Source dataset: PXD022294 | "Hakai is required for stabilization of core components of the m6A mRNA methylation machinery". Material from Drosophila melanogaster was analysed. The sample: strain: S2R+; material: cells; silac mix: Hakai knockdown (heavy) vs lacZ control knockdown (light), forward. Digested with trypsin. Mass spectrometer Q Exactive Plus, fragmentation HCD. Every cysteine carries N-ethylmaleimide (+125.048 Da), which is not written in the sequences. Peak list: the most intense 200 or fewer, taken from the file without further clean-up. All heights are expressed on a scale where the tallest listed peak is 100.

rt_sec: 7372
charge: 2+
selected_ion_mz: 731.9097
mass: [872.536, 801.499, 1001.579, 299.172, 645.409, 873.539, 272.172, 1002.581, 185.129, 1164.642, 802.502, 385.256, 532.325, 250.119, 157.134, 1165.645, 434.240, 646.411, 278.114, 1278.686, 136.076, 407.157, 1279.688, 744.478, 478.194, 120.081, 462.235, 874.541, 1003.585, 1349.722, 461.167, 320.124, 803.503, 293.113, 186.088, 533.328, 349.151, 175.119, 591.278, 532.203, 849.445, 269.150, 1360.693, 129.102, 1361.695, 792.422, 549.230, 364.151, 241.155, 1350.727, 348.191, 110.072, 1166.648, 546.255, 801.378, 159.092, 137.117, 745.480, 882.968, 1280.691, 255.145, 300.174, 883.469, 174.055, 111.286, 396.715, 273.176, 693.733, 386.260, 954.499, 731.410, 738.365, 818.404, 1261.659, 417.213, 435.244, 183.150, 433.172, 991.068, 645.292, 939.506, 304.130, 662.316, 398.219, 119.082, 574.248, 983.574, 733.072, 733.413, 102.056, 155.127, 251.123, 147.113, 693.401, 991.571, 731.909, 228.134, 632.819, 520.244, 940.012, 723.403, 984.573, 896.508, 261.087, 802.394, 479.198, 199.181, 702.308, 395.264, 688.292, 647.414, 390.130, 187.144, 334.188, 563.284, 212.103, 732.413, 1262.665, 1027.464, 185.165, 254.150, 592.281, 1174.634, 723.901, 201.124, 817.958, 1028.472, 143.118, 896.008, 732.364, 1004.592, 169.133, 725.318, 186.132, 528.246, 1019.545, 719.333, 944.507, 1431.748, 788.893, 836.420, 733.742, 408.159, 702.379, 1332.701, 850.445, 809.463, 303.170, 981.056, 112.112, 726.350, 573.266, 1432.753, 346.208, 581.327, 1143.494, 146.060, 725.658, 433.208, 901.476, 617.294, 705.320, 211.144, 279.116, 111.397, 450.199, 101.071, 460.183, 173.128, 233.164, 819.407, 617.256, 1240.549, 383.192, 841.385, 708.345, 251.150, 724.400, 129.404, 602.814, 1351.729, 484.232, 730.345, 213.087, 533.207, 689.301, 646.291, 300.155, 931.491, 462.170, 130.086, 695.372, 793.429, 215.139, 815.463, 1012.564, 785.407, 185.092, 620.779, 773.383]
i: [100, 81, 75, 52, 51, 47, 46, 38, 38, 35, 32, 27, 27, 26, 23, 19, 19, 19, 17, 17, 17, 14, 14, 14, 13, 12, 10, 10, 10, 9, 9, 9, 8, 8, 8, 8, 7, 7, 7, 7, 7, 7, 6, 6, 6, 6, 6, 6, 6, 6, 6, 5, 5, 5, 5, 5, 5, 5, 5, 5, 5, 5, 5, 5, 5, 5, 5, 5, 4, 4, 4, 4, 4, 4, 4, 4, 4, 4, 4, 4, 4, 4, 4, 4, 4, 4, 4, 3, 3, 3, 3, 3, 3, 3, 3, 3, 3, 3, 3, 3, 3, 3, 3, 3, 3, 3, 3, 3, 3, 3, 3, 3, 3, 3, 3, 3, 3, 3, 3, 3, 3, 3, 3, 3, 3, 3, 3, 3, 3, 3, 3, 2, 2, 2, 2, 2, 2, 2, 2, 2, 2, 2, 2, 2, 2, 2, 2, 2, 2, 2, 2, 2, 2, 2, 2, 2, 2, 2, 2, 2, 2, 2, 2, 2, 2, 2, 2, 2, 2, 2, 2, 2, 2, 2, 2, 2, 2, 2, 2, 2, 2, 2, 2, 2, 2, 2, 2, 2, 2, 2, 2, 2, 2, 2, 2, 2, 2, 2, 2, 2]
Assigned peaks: 175.119 y1, 272.172 y2, 385.256 y3, 532.325 y4, 645.409 y5, 744.478 y6, 801.499 y7, 872.536 y8, 1001.579 y9, 1164.642 y10, 1278.686 y11, 1349.722 y12, 185.129 b2, 299.172 b3, 462.235 b4, 591.278 b5, 662.316 b6, 719.333 b7, 818.404 b8, 931.491 b9, 255.145 y2-NH3, 983.574 y9-H2O, 1261.659 y11-NH3, 1332.701 y12-NH3, 573.266 b5-H2O, 574.248 b5-NH3, 645.292 b6-NH3, 702.308 b7-NH3, 801.378 b8-NH3, 157.134 a2, 434.240 a4, 563.284 a5, 731.909 precursor(2+), 183.150 int(LP-CO), 186.088 int(AN), 211.144 int(LP), 228.134 int(AGV), 250.119 int(NY-CO), 278.114 int(NY), 293.113 int(YE), 349.151 int(ANY), 364.151 int(YEA), 407.157 int(NYE), 478.194 int(ANYE), 102.056 Imm-E, 120.081 Imm-F, 136.076 Imm-Y, 186.132 b2 isotope, 251.123 int(NY-CO) isotope, 273.176 y2 isotope, 279.116 int(NY) isotope, 300.174 b3 isotope, 386.260 y3 isotope, 408.159 int(NYE) isotope, 435.244 a4 isotope, 479.198 int(ANYE) isotope, 533.328 y4 isotope, 592.281 b5 isotope, 646.291 b6-NH3 isotope, 646.411 y5 isotope, 647.414 y5 2nd isotope, 732.413 precursor(2+) isotope, 745.480 y6 isotope, 802.502 y7 isotope, 803.503 y7 2nd isotope, 819.407 b8 isotope, 873.539 y8 isotope, 874.541 y8 2nd isotope, 984.573 y9-H2O isotope, 1002.581 y9 isotope, 1003.585 y9 2nd isotope, 1004.592 y9 3rd isotope, 1165.645 y10 isotope, 1166.648 y10 2nd isotope, 1262.665 y11-NH3 isotope, 1279.688 y11 isotope, 1280.691 y11 2nd isotope, 1350.727 y12 isotope, 1351.729 y12 2nd isotope
Ranked matches:
- IANYEAGVLFLPR - confident, 99%
Chemical formula: C69H107N17O18; Calculated mass: 1461.7980 Da; Share of listed intensity explained: 75%; Bonds covered: 12 of 12; Taxon: Drosophila melanogaster